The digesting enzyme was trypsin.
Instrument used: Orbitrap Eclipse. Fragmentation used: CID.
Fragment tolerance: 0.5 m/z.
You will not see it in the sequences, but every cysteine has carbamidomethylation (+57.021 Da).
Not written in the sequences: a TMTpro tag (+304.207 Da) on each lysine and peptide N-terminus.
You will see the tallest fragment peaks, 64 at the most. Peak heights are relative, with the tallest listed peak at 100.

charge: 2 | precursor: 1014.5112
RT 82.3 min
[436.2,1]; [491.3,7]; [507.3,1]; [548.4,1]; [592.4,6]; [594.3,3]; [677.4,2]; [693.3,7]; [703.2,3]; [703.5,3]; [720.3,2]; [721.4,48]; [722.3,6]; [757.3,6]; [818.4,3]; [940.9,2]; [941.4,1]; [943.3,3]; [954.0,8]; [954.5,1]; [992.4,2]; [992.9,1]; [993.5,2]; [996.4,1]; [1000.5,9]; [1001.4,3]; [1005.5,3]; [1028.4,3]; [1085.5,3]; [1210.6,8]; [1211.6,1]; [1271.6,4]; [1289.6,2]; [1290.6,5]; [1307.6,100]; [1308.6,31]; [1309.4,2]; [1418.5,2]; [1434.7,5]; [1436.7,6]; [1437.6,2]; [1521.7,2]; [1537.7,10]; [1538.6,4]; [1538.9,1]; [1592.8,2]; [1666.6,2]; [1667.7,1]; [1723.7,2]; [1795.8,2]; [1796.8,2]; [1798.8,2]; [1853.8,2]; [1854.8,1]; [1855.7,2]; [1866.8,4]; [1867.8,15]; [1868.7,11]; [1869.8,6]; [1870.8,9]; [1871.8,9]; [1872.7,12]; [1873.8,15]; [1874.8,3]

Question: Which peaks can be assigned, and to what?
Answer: y4 436.2, y5 507.3, y6 594.3, y7 757.3, y8 943.3, y11 1210.6, y12 1307.6, y13 1436.7, y14 1537.7, y15 1666.6, b2 491.3, b3 592.4, b4 721.4, b5 818.4, b7 1028.4, b8 1085.5, b9 1271.6, b10 1434.7, b11 1521.7, b12 1592.8, b15 1853.8, y12-H2O 1289.6, y12-NH3 1290.6, a4 693.3, y9 or a7 1000.5, precursor-H2O(2+) 1005.5, b4 iso1 722.3, y11 iso1 1211.6, y12 iso1 1308.6, y13 iso1 1437.6, y14 iso1 1538.6, y15 iso1 1667.7, b15 iso1 1854.8

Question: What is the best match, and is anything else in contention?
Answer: GETEPPLGWYSAGFGR (0.99)

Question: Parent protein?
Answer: Uncharacterized protein (KY5_0160c, A0A291Q100), residues 611 to 626.